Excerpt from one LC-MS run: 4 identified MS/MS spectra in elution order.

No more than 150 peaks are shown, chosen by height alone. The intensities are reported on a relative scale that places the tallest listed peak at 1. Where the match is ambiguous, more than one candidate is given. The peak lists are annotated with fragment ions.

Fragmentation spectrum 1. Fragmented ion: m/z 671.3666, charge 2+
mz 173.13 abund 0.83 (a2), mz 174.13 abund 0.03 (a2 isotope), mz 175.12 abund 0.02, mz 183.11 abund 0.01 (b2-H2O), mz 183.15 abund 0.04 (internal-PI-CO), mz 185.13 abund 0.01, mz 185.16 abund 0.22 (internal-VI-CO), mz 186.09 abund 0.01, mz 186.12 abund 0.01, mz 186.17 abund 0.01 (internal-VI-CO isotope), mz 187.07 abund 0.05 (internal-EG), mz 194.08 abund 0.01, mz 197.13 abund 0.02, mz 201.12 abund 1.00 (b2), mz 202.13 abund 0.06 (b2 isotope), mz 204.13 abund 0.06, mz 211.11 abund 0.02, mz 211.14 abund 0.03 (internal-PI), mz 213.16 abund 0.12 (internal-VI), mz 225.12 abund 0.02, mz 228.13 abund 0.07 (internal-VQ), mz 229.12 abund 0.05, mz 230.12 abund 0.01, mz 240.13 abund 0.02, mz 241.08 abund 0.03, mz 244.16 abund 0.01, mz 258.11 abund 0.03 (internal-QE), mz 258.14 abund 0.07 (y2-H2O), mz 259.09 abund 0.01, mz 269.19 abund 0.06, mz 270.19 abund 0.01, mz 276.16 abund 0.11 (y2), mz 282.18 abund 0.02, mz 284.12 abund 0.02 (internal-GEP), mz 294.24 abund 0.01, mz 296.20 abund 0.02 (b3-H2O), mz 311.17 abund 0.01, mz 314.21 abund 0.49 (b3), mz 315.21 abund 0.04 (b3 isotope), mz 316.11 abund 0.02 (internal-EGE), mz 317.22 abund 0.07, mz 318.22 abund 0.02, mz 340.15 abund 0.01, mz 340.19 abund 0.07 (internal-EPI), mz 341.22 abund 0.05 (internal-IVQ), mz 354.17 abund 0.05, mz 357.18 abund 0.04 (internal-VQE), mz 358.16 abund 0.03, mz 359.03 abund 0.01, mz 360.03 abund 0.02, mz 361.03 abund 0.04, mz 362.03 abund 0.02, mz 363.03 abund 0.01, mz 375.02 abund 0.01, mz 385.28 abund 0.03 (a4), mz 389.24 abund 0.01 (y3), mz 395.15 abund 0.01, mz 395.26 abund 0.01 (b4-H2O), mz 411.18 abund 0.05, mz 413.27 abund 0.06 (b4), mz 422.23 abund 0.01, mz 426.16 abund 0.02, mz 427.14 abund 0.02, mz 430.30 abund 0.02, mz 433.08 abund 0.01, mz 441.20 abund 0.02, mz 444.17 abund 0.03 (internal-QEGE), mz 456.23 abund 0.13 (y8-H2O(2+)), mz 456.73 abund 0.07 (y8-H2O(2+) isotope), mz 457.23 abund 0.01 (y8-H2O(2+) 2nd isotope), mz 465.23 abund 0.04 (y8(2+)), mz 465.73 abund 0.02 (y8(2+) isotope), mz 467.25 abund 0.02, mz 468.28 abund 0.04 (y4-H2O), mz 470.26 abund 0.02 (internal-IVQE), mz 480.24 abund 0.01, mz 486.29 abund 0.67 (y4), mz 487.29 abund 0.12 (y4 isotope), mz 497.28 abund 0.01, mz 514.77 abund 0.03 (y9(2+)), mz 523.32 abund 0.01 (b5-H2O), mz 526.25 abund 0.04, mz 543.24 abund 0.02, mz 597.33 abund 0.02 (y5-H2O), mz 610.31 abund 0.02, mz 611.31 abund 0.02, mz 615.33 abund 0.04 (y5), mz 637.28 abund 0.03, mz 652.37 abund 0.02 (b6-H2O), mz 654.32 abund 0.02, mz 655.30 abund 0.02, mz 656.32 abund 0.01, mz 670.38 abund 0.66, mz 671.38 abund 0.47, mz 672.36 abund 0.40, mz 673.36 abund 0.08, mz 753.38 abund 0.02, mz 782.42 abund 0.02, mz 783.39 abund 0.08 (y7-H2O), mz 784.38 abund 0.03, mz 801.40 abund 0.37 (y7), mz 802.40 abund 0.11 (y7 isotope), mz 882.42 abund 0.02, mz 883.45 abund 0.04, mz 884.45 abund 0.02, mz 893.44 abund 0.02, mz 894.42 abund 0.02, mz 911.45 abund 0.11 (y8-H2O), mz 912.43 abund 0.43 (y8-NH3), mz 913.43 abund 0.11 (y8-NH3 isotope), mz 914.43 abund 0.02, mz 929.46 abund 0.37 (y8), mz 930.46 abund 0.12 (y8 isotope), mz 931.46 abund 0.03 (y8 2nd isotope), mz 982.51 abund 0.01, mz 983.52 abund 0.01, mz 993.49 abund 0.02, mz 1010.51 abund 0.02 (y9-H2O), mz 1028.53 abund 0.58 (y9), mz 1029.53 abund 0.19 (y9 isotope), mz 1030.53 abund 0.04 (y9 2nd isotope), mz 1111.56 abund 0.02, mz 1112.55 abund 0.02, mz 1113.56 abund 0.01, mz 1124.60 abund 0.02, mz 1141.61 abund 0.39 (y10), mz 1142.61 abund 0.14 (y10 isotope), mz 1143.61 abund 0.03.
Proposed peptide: TVIVQEGEPIEK [99%]
Calculated monoisotopic mass: 1340.7187 Da
Intensity explained: 72%
Bond coverage: 8 of 11
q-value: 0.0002
Species: Aquifex aeolicus
Observed mass: 1340.719 Da

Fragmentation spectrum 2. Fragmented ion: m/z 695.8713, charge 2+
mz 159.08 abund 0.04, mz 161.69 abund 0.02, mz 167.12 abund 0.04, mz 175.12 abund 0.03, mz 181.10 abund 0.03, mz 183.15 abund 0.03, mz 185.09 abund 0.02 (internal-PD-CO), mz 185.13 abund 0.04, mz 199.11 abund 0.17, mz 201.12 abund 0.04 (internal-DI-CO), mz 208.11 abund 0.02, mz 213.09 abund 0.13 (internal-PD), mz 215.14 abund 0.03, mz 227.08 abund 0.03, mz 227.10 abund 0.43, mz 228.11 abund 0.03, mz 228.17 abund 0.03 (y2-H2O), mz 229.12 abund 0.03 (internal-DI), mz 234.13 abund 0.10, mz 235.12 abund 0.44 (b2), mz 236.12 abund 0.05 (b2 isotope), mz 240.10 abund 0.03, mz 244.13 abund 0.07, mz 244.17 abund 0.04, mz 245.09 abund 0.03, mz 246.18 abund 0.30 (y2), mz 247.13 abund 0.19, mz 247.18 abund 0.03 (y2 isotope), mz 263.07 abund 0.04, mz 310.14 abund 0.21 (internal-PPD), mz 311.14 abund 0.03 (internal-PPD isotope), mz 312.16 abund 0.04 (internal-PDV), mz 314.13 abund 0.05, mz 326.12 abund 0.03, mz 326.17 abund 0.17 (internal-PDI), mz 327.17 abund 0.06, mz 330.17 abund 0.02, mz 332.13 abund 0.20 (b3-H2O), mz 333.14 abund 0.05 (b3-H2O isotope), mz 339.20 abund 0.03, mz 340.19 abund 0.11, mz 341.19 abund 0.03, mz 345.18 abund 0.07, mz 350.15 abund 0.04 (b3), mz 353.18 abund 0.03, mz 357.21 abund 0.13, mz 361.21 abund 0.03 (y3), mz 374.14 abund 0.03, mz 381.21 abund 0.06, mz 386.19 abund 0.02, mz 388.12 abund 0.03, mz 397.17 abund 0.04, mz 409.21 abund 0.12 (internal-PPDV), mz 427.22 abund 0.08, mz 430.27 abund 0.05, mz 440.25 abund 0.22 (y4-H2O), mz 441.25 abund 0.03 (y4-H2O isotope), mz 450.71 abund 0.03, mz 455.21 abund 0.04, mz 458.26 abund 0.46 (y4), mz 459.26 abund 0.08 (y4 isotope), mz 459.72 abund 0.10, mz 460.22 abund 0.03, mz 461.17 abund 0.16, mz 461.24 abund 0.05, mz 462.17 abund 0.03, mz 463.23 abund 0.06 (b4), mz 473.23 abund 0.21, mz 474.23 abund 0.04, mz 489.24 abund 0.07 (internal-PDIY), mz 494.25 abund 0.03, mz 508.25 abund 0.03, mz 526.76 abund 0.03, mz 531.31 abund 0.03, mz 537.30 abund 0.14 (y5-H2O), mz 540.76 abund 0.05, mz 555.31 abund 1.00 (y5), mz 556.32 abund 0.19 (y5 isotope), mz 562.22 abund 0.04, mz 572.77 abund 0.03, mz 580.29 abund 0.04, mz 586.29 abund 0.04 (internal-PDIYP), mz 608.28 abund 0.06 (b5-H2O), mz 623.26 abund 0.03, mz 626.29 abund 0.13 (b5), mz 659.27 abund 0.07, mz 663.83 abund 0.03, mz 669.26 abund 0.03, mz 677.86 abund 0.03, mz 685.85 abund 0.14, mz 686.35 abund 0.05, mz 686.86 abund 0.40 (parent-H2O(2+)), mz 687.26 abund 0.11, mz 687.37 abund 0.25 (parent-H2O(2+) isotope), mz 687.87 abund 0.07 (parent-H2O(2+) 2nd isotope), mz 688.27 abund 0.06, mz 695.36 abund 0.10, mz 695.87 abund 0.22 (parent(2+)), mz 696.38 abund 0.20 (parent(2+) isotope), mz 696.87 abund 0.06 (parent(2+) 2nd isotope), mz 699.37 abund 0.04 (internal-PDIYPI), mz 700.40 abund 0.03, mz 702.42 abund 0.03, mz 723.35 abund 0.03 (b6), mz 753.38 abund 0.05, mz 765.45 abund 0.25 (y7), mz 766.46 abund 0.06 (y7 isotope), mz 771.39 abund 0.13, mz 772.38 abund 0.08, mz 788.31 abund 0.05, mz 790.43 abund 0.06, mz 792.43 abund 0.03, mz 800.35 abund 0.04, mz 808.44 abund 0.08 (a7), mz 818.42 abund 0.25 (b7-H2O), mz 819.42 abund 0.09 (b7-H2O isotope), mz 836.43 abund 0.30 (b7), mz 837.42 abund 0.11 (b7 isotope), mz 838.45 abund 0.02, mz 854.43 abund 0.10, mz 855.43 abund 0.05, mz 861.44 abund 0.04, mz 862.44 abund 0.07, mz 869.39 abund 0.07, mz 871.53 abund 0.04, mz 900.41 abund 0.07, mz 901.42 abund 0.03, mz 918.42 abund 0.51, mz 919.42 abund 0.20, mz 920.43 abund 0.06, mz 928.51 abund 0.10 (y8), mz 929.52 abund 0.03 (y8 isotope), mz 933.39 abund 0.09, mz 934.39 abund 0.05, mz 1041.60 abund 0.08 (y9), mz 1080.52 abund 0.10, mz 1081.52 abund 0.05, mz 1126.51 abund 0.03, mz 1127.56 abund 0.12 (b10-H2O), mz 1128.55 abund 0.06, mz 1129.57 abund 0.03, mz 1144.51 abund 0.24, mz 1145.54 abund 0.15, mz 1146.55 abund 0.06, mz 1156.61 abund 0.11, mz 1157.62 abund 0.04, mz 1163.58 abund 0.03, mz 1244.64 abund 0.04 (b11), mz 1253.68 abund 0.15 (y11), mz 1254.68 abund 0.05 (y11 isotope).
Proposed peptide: HPDIYPIPPDVK [99%]
Calculated monoisotopic mass: 1389.7293 Da
Intensity explained: 52%
Bond coverage: 11 of 11
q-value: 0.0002
Species: Aquifex aeolicus
Observed mass: 1389.728 Da

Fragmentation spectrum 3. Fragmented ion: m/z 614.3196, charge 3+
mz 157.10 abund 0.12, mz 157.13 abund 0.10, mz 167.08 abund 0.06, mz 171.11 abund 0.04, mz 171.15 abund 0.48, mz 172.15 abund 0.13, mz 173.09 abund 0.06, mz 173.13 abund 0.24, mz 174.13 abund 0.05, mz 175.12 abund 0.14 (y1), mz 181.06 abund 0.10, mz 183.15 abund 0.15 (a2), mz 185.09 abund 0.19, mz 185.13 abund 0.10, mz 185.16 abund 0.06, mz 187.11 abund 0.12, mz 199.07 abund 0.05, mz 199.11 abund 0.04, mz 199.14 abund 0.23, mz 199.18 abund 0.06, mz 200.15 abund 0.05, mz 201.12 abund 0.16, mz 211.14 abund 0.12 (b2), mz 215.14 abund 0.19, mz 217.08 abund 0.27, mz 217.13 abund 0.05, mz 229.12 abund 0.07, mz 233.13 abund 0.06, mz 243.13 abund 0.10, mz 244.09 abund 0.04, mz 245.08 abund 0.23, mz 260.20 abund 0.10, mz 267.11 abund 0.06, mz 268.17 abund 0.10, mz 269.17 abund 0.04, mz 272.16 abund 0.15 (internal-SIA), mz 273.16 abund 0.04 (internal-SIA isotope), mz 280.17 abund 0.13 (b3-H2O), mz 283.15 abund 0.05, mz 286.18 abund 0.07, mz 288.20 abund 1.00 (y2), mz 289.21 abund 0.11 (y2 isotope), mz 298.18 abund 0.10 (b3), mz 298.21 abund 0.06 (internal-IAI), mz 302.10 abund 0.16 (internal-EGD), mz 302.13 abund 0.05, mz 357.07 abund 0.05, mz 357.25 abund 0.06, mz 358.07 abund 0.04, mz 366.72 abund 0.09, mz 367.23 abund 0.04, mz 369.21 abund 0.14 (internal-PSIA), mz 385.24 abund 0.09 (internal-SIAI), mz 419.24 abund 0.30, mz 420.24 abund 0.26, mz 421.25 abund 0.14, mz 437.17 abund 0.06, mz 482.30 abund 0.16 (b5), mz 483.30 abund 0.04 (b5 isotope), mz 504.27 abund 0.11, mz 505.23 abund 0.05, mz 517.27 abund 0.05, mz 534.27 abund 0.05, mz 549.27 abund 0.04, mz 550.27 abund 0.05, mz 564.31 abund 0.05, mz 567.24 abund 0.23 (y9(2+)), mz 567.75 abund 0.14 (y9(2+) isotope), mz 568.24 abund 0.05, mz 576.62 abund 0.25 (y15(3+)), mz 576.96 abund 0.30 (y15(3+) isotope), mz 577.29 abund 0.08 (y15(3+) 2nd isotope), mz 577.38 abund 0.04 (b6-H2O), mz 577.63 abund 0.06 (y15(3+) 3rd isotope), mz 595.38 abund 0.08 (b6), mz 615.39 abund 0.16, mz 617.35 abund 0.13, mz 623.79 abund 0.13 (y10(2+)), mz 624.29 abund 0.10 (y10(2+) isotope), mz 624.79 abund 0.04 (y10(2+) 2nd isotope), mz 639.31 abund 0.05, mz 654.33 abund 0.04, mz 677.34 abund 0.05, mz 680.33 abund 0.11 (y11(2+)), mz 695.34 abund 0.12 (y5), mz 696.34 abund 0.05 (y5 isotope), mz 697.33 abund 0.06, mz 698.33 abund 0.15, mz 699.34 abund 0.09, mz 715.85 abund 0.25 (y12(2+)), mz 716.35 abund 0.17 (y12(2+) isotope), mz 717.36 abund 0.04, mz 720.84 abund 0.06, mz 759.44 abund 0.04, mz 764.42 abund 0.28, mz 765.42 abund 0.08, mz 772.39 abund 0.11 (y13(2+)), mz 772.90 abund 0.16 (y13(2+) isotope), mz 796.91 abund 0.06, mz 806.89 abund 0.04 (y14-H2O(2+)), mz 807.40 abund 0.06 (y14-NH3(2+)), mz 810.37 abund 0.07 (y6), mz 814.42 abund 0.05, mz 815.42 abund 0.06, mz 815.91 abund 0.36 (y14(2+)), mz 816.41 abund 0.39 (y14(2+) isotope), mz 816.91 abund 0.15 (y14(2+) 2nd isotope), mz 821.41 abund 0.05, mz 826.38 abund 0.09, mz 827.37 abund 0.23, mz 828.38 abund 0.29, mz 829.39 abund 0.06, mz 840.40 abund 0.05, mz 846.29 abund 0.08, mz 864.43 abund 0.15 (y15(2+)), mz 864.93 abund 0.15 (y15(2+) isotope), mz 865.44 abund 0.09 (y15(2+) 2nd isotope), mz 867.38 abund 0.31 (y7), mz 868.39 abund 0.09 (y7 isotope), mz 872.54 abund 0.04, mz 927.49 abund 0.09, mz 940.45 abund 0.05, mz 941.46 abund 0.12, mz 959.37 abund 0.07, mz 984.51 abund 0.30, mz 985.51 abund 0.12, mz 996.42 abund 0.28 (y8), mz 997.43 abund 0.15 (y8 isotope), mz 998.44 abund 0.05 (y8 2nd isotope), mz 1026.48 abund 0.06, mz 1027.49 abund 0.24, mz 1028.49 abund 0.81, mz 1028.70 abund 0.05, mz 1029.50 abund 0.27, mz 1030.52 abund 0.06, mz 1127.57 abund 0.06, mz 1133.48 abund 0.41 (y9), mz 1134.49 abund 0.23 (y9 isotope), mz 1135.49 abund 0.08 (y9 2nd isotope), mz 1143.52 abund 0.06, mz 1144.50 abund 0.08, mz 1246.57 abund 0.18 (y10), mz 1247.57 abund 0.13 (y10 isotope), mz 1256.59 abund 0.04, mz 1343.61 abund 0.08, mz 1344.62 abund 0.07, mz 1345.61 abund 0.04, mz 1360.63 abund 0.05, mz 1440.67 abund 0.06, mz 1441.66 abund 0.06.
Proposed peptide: IPSIAIIHEGDYEDIR [99%]
Calculated monoisotopic mass: 1839.9367 Da
Intensity explained: 44%
Bond coverage: 13 of 15
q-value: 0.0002
Species: Aquifex aeolicus
Observed mass: 1839.937 Da

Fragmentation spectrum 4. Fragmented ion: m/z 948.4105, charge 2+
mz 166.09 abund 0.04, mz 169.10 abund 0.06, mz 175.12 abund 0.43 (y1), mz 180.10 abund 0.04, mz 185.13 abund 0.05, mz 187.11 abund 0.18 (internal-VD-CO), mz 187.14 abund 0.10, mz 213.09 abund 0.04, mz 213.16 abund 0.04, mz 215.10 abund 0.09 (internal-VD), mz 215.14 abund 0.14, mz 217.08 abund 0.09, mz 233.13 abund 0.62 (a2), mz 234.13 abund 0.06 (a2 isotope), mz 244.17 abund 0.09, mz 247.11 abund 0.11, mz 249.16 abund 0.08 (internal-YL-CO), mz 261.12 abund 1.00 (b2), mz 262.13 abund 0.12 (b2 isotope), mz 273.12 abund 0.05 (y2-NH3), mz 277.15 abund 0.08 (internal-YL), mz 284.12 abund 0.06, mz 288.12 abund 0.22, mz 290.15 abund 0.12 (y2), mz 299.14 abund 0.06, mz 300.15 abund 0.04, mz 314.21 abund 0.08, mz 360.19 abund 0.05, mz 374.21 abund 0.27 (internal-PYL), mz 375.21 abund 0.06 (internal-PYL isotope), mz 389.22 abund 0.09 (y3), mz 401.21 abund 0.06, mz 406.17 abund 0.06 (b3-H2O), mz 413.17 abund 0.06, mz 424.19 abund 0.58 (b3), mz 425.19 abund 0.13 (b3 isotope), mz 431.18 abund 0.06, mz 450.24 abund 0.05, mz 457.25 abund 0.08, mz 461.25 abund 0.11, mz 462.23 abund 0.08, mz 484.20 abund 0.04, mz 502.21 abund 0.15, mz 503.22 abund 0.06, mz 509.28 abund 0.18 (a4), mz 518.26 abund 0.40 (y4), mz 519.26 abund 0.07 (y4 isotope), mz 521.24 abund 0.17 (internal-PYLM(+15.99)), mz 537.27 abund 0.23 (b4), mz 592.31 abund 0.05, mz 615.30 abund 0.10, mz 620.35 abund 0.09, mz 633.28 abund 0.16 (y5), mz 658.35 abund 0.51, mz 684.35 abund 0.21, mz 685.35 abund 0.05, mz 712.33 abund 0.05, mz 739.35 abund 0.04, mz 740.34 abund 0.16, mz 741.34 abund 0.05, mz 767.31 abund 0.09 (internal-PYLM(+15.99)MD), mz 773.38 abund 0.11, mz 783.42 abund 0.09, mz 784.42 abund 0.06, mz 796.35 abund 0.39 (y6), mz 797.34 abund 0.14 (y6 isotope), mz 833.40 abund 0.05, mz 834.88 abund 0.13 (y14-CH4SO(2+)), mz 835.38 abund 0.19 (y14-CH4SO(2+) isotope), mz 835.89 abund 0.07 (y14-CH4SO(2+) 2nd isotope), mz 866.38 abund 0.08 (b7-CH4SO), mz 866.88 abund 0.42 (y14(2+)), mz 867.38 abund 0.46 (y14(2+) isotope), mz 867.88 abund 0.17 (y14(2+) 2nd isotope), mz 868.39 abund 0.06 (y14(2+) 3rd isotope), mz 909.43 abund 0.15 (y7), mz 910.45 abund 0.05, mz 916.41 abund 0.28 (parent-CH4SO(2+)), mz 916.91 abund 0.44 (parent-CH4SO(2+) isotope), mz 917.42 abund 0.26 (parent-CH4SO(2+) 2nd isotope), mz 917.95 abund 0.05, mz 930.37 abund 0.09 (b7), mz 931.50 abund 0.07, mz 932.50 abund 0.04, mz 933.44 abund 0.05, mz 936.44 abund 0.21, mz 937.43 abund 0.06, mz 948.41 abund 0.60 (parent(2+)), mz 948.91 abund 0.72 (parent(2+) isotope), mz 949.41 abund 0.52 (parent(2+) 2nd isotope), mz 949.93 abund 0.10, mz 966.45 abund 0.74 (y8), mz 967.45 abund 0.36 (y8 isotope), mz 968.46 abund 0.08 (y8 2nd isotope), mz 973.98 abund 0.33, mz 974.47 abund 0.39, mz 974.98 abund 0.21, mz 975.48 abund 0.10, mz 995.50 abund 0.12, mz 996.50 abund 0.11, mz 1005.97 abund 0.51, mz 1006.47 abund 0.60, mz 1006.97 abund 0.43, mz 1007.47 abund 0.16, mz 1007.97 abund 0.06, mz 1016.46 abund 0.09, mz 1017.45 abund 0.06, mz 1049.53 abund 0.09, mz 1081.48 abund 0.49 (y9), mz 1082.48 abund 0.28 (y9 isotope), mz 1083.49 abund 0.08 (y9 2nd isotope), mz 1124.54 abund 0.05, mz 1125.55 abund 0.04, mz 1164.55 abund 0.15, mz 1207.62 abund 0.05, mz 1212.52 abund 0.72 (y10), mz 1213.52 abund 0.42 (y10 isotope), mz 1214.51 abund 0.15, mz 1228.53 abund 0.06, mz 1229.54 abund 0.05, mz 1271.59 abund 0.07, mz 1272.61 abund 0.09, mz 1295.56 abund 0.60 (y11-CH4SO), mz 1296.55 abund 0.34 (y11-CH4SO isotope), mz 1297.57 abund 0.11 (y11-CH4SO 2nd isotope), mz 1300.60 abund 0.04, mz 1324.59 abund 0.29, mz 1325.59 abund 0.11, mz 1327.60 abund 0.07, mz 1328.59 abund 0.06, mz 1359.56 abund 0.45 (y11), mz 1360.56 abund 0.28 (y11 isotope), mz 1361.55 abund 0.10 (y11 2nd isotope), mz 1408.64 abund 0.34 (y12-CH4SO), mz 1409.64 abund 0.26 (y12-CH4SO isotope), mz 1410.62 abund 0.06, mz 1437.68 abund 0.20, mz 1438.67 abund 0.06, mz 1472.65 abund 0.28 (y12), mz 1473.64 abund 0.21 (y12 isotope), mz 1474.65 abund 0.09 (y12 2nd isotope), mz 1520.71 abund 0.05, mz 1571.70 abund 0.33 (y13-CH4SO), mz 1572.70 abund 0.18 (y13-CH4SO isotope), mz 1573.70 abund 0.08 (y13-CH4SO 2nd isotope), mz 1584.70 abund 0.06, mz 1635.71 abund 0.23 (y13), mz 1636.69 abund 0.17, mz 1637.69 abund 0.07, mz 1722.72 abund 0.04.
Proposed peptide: YPYLM(+15.99)MDGIYDEVDR [90%] / YPYLMM(+15.99)DGIYDEVDR [5%]
Calculated monoisotopic mass: 1894.8117 Da
Intensity explained: 65%
Bond coverage: 14 of 14
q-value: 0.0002
Species: Aquifex aeolicus
Observed mass: 1894.806 Da

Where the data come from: Sample origin: Aquifex aeolicus. Recorded for this sample: strain: VF5; material: cells; medium: SME mineral medium with thiosulfate under H2/CO2; time: late exponential phase; extract: total protein extract (5% SDS), S-Trap digestion. The digesting enzyme was trypsin. Acquisition details: instrument Q Exactive, fragmentation HCD.